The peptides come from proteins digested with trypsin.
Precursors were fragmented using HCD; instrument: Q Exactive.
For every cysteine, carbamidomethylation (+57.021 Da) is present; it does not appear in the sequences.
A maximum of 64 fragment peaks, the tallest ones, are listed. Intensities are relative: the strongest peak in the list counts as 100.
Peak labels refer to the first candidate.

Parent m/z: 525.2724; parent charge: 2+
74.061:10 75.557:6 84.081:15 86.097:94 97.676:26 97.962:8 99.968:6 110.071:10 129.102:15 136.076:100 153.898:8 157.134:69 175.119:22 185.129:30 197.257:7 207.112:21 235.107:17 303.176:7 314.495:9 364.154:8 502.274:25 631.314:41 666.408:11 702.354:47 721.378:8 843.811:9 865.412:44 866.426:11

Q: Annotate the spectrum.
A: {"Imm-Y": 136.08, "Imm-L/I": 86.10, "a2": 157.13, "y6": 702.35, "y7": 865.41, "y5": 631.31, "b2": 185.13, "y4": 502.27, "y1": 175.12, "internal YA-CO": 207.11, "internal YA": 235.11, "y2": 303.18}

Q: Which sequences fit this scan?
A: {"ALYAEAQQR": "almost certain"}